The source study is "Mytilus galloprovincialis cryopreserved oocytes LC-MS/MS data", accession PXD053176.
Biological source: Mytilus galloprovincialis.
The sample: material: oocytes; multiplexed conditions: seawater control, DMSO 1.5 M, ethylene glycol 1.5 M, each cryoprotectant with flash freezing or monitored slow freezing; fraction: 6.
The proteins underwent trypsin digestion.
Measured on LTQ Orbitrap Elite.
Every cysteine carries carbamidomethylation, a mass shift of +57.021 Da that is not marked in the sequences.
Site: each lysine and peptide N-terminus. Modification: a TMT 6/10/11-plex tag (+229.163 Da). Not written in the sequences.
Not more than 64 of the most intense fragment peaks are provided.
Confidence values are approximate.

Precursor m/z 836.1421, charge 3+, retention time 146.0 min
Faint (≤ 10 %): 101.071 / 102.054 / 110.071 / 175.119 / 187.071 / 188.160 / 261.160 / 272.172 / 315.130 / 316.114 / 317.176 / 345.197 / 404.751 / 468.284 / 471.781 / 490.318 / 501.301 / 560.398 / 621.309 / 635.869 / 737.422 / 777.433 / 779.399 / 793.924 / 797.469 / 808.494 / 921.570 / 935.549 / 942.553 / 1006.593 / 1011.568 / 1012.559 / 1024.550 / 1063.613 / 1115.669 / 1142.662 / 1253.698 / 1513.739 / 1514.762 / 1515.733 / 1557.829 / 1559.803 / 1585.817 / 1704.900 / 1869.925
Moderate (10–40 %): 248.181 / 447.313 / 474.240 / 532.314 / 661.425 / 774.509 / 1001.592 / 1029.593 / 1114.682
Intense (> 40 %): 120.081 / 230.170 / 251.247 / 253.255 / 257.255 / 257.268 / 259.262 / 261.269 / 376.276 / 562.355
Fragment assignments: y2 at 562.355; tag ion at 230.170; y1 at 376.276; imm. F at 120.081; y3 at 661.425; b7 at 1029.593; a7 at 1001.592; a8 at 1114.682; y4 at 774.509; b7-17 at 1012.559; b8 at 1142.662; b12 at 1585.817; int QGE at 315.130; b6(2+) at 471.781; b6 at 942.553; b9-17 at 1253.698; b5-17 at 797.469; imm. Q at 101.071; b7-18 at 1011.568; y5 at 921.570; int GEE at 316.114; b9(2+) at 635.869; imm. E at 102.054
Leading candidate: IRVESQSIQGEEFLVWK [confident]
Mods: only the fixed ones
Monoisotopic mass: 2505.3997 Da
Precursor error: +1.9 ppm
Intensity explained: 39%
Backbone bonds with an ion: 9 of 16
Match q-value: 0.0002
Neutral mass: 2505.404 Da
Order not fixed by the main ion series: I1-Q6, G10-E12